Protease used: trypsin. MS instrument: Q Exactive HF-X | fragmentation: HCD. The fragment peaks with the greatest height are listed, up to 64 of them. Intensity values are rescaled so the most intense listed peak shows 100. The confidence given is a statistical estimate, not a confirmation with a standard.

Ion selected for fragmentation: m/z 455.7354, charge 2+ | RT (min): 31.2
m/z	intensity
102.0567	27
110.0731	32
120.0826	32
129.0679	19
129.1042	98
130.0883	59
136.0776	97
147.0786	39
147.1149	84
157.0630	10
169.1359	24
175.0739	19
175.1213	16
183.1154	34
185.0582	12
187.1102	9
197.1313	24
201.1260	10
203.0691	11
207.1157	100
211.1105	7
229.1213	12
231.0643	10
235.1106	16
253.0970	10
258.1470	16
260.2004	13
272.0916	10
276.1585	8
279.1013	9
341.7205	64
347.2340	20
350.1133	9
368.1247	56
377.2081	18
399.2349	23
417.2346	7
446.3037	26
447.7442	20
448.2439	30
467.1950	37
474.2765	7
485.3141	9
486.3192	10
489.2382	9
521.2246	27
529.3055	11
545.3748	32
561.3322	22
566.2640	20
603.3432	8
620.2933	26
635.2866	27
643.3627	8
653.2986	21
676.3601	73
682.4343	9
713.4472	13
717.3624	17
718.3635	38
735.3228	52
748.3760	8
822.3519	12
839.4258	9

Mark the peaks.
a_2 207.1157
y_1-H2O 129.1042
Y immonium 136.0776
y_1 147.1149
y_6 676.3601
y_1-NH3 130.0883
y_4 448.2439
E immonium 102.0567
y_5 561.3322
y_3 377.2081
y_2-H2O 258.1470
b_2 235.1106
y_7 839.4258
y_2 276.1585

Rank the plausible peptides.
AYDIATEK - near certain

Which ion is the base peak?
m/z 207.1157: a_2, the first 2 residues (AY), charge 1+, minus CO.

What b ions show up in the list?
b2.

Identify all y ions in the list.
y1, y2, y3, y4, y5, y6 and y7.